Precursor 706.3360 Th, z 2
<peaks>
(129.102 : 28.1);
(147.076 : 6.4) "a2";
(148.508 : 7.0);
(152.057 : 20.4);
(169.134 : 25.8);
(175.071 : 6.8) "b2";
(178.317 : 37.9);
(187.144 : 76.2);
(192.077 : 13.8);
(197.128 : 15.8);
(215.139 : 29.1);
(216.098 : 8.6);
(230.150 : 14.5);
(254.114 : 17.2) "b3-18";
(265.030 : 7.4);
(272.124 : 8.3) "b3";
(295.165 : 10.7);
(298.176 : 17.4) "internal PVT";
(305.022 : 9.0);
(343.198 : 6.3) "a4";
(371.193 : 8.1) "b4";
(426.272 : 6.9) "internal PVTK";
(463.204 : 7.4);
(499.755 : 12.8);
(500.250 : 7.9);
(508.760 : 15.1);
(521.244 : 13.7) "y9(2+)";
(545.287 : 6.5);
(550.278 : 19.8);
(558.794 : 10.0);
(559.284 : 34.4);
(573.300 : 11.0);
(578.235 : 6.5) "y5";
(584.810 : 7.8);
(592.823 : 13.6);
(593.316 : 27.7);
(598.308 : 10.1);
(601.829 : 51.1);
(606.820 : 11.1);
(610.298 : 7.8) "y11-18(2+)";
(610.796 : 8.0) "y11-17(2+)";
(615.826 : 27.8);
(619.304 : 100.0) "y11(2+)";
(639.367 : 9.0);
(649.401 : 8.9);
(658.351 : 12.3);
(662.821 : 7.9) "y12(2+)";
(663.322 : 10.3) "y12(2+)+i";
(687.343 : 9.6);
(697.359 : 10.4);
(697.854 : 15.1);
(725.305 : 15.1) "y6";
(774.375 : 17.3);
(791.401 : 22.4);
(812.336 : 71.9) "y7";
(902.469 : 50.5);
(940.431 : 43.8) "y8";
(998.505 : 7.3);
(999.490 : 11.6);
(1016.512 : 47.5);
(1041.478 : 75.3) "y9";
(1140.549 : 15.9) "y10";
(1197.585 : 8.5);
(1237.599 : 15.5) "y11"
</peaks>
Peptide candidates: {"SSPVTKSFNRGEC": "99%"}
Calculated mass: 1410.6562 Da
Mass error: +0.9 ppm
Intensity explained: 37%
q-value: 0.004

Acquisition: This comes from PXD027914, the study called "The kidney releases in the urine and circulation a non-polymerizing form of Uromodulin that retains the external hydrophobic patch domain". Sample species: Homo sapiens. Experimental condition: method: Orbitrap Fusion Lumos, chymotrypsin digest, EThcD. Peptides were produced with chymotrypsin as the protease. Ions fragmented via HCD.